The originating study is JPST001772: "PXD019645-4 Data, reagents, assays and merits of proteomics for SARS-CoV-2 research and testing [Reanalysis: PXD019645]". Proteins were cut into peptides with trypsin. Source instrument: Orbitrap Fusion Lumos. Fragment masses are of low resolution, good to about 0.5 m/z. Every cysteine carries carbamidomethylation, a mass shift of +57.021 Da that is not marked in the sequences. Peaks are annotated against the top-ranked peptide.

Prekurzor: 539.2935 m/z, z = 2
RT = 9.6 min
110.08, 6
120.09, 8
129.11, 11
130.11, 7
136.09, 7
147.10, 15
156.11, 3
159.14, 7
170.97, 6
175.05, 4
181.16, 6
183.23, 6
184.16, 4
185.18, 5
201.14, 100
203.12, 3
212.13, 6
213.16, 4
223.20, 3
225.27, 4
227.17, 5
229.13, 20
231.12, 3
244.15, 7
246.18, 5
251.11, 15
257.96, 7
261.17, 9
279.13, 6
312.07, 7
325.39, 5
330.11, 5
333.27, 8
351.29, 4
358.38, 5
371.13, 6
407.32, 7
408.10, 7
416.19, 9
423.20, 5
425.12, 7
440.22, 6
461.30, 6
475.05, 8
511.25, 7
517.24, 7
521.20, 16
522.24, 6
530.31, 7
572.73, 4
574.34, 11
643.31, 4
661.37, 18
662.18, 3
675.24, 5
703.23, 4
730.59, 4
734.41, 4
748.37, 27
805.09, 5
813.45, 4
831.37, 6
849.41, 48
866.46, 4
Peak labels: y1-H2O at 129.11, y1 at 147.10, a2 at 201.14, b2 at 229.13, y2 at 246.18, b3-H2O at 312.07, b3 at 330.11, y3 at 333.27, y8-H2O^2 at 416.19, y4 at 461.30, y5 at 574.34, y6-H2O at 643.31, y6 at 661.37, y6 13C at 662.18, y7 at 748.37, y8-H2O at 831.37, y8 at 849.41
Call: DLTSSLQSVK, near certain, 99%
Mods: none; Formula: C45H80N12O18; Matched intensity: 52%; Measured neutral mass: 1076.572 Da; Stretches of unproven order: D1-L2